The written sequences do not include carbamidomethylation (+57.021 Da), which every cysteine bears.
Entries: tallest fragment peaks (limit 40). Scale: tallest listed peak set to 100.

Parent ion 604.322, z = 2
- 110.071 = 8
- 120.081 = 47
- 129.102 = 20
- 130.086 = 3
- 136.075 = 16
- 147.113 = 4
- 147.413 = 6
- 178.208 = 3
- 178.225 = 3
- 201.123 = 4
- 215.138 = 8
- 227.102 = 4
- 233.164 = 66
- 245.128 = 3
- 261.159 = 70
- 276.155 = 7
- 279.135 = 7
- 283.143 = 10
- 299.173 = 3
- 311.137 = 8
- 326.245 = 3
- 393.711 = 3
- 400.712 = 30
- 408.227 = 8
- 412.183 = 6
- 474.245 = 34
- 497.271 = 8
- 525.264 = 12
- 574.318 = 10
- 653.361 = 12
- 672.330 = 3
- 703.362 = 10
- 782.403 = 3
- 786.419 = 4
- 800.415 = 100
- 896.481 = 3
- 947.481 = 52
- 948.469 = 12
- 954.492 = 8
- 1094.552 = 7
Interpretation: LFFPEGGALKE
Confidence in the match: 0.99
Modified residues: none
Intensity explained: 77%
Bond coverage: 6 of 10
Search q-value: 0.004
Cleavage: one end was not made by the enzyme
Interpreted peaks: [(276.155, "y2"), (574.318, "y6"), (703.362, "y7"), (800.415, "y8"), (400.712, "y8²⁺"), (947.481, "y9"), (474.245, "y9²⁺"), (1094.552, "y10"), (261.159, "b2"), (408.227, "b3"), (782.403, "y8-H2O"), (233.164, "a2"), (227.102, "int PE"), (245.128, "int FP"), (299.173, "int GGAL"), (412.183, "int PEGGA"), (525.264, "int PEGGAL"), (120.081, "immonium F"), (948.469, "y9 iso1")]

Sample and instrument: Experimental condition: run type: standard; material: synthetic tryptic peptide pool. MS/MS on Orbitrap Fusion ETD, fragmentation by HCD. Sample: chemically synthesised peptides.